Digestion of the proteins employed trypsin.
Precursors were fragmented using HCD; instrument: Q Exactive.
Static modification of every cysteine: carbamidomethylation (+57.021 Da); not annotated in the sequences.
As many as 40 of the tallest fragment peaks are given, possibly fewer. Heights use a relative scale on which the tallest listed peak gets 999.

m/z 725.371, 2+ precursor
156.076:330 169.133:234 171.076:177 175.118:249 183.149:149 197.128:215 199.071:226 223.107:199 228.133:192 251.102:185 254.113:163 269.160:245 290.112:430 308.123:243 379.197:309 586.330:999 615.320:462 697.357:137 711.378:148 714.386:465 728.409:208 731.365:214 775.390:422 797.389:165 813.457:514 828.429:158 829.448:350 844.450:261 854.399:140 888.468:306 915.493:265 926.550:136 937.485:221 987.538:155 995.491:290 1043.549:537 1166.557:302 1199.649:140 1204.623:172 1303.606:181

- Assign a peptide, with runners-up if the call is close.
  YSGVGAAIEYAVLH (near certain)

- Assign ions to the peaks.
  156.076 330 y1
169.133 234 unknown
171.076 177 unknown
175.118 249 unknown
183.149 149 unknown
197.128 215 unknown
199.071 226 unknown
223.107 199 a2
228.133 192 internal VGA
251.102 185 b2
254.113 163 unknown
269.160 245 y2
290.112 430 b3-H2O
308.123 243 b3
379.197 309 unknown
586.330 999 unknown
615.320 462 unknown
697.357 137 unknown
711.378 148 unknown
714.386 465 unknown
728.409 208 unknown
731.365 214 y6
775.390 422 unknown
797.389 165 unknown
813.457 514 unknown
828.429 158 unknown
829.448 350 unknown
844.450 261 y7
854.399 140 unknown
888.468 306 unknown
915.493 265 y8
926.550 136 unknown
937.485 221 unknown
987.538 155 unknown
995.491 290 unknown
1043.549 537 y10
1166.557 302 unknown
1199.649 140 unknown
1204.623 172 unknown
1303.606 181 unknown